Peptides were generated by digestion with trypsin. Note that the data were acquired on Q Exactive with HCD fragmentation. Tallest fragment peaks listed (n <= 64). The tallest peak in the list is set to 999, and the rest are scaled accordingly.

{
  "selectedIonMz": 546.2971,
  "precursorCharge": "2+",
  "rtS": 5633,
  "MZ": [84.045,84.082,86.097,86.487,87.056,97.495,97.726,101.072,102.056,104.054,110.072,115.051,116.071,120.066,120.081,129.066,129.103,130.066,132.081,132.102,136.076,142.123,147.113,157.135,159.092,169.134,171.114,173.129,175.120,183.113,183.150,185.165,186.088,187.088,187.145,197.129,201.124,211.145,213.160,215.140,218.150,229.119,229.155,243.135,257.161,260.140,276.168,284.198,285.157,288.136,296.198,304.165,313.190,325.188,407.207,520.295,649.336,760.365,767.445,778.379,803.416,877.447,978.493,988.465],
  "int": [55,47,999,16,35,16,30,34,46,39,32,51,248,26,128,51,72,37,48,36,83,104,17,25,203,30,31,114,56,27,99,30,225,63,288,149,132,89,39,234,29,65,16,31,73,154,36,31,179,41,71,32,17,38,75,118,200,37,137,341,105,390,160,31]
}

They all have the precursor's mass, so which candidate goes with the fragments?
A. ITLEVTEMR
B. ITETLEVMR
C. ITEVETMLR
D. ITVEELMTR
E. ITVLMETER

Candidate D: ITVEELMTR. Ion types: b and y; matched: 4 for A, 4 for B, 6 for C, 9 for D and 6 for E.

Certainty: 0.99
Identified fragments:
84.05 → Imm-E-18
86.10 → Imm-L/I
102.06 → Imm-E
104.05 → Imm-M
173.13 → internal-TV-28
175.12 → y_1
183.11 → internal-TV-18
187.15 → a_2
197.13 → b_2-18
201.12 → internal-TV
215.14 → b_2
229.12 → internal-VE
243.14 → internal-EL
276.17 → y_2
296.20 → b_3-18
407.21 → y_3
520.30 → y_4
649.34 → y_5
760.37 → y_6-18
778.38 → y_6
877.45 → y_7
978.49 → y_8